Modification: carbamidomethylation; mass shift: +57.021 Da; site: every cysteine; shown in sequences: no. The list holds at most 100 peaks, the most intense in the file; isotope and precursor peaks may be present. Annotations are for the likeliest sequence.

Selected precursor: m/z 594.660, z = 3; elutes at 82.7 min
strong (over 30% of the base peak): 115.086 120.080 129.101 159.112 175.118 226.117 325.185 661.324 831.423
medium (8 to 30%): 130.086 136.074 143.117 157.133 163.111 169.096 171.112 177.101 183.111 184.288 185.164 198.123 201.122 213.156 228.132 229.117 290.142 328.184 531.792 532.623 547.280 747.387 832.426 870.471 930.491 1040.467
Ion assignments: y1 +R = 175.118; y2 +D = 290.142; y4 +KE = 547.280; y6 +GG = 661.324; y8 +GL = 831.423; y9 +V = 930.491; y15+++ = 532.623; b2-H2O = 169.096; a2 = 159.112; GLG internal = 228.132; VPQ internal = 325.185; VLD internal = 328.184; y8 M+1 = 832.426
Call: SVPQVLDLVGLGGKEDR
P(correct): 90%
Mods: none
Calculated mass: 1780.9683 Da
Explained intensity: 47%
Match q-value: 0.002
Source protein: Cell division ATP-binding protein FtsE (ftsE, Q9L1S6)
Organism: Streptomyces coelicolor
Precursor neutral mass: 1780.958 Da
Stretches of unproven order: S1-V2, P3-L8, G10-L11, K14-E15

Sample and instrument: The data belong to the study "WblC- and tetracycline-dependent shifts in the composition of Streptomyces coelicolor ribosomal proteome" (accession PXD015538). Origin (species): Streptomyces coelicolor A3(2). Conditions of this sample: strain: A3(2); material: 70S ribosome fraction; genotype: wild type; treatment: untreated. Protein digestion was performed with trypsin. The measurements used Q Exactive as the mass spectrometer and HCD for fragmentation.